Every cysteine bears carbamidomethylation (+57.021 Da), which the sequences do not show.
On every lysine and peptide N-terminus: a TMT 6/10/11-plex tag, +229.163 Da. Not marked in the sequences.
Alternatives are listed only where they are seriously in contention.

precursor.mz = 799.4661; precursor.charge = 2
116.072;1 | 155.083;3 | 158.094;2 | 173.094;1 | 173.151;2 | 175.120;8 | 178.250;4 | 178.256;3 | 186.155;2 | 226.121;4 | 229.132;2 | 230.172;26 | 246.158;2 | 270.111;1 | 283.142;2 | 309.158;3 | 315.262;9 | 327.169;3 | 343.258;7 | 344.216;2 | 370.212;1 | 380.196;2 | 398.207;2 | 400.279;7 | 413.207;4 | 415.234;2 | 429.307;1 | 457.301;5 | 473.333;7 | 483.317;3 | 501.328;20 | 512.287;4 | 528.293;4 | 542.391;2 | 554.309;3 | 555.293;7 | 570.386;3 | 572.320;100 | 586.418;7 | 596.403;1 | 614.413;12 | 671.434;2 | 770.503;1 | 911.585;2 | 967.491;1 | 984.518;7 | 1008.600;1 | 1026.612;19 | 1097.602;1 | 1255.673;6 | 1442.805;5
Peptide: IGTLPSLDPGATAR, 99%
PTMs: only the fixed ones; Theoretical neutral mass: 1596.9038 Da; Error: +8.7 ppm; Share of listed intensity explained: 84%; Protein: Uncharacterized protein (Dhaf_2784, B8FX89); Protein positions: 116-129; Organism: Desulfitobacterium hafniense; Observed mass: 1596.918 Da; Order taken from the database: P5-L7, P9-T12
Peak identities: {"internal PG": 155.083, "y1-NH3": 158.094, "internal AT": 173.094, "y1": 175.120, "internal PGA": 226.121, "y2-NH3": 229.132, "whole tag": 230.172, "y2": 246.158, "internal DPG": 270.111, "a1": 315.262, "internal PGAT": 327.169, "b1": 343.258, "internal PGATA": 398.207, "b2": 400.279, "internal PSLD": 413.207, "a3": 473.333, "b3-H2O": 483.317, "b3": 501.328, "y6-H2O": 554.309, "y6-NH3": 555.293, "y6": 572.320, "a4": 586.418, "b4-H2O": 596.403, "b4": 614.413, "b7": 911.585, "y10-NH3": 967.491, "y10": 984.518, "b8-H2O": 1008.600, "b8": 1026.612, "y11": 1097.602, "y13": 1255.673}

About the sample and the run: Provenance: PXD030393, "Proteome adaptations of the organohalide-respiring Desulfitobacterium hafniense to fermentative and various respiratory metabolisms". The biological material was derived from Desulfitobacterium hafniense DCB-2. Recorded for this sample: strain: DCB-2; material: cells; extract: OFF-Gel peptide fraction; fraction: 06. For digestion, trypsin was used. Setup: Orbitrap Fusion Lumos, HCD.